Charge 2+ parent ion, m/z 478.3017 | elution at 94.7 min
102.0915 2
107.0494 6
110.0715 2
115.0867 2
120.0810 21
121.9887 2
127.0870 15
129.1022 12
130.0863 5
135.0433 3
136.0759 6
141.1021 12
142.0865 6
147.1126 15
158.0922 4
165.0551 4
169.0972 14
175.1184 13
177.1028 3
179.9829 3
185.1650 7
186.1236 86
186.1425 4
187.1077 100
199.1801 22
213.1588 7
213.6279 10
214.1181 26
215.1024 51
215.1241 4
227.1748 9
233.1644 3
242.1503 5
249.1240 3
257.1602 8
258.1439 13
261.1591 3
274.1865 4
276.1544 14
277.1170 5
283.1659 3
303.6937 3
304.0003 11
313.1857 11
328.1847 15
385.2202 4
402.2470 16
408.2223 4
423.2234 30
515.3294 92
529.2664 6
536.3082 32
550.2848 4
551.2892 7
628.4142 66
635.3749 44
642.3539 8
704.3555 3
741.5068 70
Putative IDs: {"DVLILQVR": "almost certain, 99%"}
Chemical formula: C43H78N12O12
Precursor error: +2.8 ppm
Intensity explained: 51%
Bonds covered: 6 of 7
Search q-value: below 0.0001
Source protein: DinB family protein (HCBAA847_0779, A0AAI8MN73)
Position in protein: 3-10
Protein's organism: Helicobacter cinaedi
Precursor neutral mass: 954.589 Da
Residues whose order the peaks leave open: D1-V2
Peak labels: 175.1184 is y(1), 274.1865 is y(2), 402.2470 is y(3), 515.3294 is y(4), 628.4142 is y(5), 741.5068 is y(6), 215.1024 is b(2), 328.1847 is b(3), 158.0922 is y(1)-17, 257.1602 is y(2)-17, 385.2202 is y(3)-17, 187.1077 is a(2), 185.1650 is internal VL-28, 199.1801 is internal LI-28, 213.1588 is internal VL, 227.1748 is internal LI, 242.1503 is internal LQ

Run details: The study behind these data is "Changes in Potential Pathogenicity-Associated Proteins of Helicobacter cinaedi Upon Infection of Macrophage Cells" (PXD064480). The sample material stems from Helicobacter cinaedi CCUG 18818 = ATCC BAA-847. Proteome of Helicobacter cinaedi strain BAA-847 was profiled under standard culture conditions and after 24 h infection of M1-type macrophages derived from donor blood, to find proteins linked to pathogenicity and foam cell formation. The sample: strain: ATCC BAA-847. Proteolysis was carried out with trypsin. Which instrument? Q Exactive HF.